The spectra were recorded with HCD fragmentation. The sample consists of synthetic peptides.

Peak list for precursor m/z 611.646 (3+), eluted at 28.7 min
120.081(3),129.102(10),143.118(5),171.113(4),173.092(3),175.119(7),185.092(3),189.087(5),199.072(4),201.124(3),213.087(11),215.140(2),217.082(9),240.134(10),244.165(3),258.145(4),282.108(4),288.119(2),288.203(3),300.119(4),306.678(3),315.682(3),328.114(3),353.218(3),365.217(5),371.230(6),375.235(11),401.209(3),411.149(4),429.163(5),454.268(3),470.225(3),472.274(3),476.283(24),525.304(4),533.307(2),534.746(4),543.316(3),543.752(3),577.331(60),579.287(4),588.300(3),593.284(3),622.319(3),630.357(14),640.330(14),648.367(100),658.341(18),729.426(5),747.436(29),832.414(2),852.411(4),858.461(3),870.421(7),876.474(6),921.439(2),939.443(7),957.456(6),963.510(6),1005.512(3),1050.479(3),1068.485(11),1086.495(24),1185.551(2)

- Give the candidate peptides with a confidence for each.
  EKLTADPDSEVATTSLR
Certainty: high, 99%

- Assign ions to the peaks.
  175.119 (y1) | 288.203 (y2) | 375.235 (y3) | 476.283 (y4) | 577.331 (y5) | 648.367 (y6) | 747.436 (y7) | 876.474 (y8) | 963.510 (y9) | 588.300 (y11 2+) | 258.145 (b2) | 371.230 (b3) | 472.274 (b4) | 543.316 (b5) | 658.341 (b6) | 870.421 (b8) | 957.456 (b9) | 1086.495 (b10) | 543.752 (b10 2+) | 593.284 (b11 2+) | 630.357 (y6-H2O) | 315.682 (y6-H2O 2+) | 729.426 (y7-H2O) | 365.217 (y7-H2O 2+) | 858.461 (y8-H2O) | 240.134 (b2-H2O) | 353.218 (b3-H2O) | 454.268 (b4-H2O) | 525.304 (b5-H2O) | 640.330 (b6-H2O) | 852.411 (b8-H2O) | 939.443 (b9-H2O) | 470.225 (b9-H2O 2+) | 1068.485 (b10-H2O) | 534.746 (b10-H2O 2+) | 143.118 (int. VA-CO) | 171.113 (int. VA) | 173.092 (int. TA) | 185.092 (int. DP-CO) | 189.087 (int. TS) | 199.072 (int. SE-H2O) | 201.124 (int. SL) | 213.087 (int. DP) | 215.140 (int. LT) | 217.082 (int. SE) | 282.108 (int. PDS-H2O) | 288.119 (int. TAD) | 300.119 (int. PDS) | 328.114 (int. DPD) | 429.163 (int. PDSE)

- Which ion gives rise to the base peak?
  Ion: y6. m/z: 648.367. Corresponds to the last 6 residues (ATTSLR), charge 1+.

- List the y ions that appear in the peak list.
  y1, y2, y3, y4, y5, y6, y7, y8, y9 and y11.